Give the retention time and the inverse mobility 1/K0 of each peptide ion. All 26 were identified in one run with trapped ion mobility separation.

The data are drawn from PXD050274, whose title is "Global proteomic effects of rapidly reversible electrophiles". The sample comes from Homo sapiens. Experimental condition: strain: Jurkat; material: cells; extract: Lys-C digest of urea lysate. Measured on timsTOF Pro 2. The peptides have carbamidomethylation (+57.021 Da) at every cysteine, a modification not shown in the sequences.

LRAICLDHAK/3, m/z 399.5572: 19.9 min, 1/K0 0.718
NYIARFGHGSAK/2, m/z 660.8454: 19.1 min, 1/K0 0.935
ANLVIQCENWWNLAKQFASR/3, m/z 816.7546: 47.2 min, 1/K0 0.995
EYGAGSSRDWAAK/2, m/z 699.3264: 20.0 min, 1/K0 0.944
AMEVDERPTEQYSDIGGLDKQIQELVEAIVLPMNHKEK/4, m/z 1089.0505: 53.0 min, 1/K0 1.216
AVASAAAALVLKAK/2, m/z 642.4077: 30.6 min, 1/K0 1.010
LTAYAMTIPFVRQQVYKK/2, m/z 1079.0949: 35.7 min, 1/K0 1.252
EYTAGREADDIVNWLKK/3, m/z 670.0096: 35.7 min, 1/K0 0.896
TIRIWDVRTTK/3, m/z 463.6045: 26.8 min, 1/K0 0.750
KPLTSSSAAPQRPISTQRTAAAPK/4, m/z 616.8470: 17.5 min, 1/K0 0.885
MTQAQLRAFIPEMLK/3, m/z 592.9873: 40.9 min, 1/K0 0.878
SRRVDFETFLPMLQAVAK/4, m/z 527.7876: 44.4 min, 1/K0 0.803
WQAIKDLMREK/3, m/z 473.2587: 28.6 min, 1/K0 0.735
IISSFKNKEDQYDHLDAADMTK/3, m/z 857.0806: 26.4 min, 1/K0 0.971
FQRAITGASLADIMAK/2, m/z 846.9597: 34.4 min, 1/K0 1.092
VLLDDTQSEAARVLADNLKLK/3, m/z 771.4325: 39.3 min, 1/K0 1.020
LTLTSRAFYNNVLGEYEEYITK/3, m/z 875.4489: 44.8 min, 1/K0 0.970
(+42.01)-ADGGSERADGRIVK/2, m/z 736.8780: 17.7 min, 1/K0 0.969
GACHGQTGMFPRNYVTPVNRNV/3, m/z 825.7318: 27.3 min, 1/K0 0.943
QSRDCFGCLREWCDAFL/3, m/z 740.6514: 42.5 min, 1/K0 0.863
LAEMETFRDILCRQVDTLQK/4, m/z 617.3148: 40.9 min, 1/K0 0.808
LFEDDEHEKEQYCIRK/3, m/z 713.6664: 21.9 min, 1/K0 0.903
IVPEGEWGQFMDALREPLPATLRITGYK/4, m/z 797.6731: 48.1 min, 1/K0 1.014
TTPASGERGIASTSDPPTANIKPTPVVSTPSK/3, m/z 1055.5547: 26.1 min, 1/K0 1.079
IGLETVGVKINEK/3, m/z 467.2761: 29.5 min, 1/K0 0.764
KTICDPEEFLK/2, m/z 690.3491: 29.6 min, 1/K0 1.001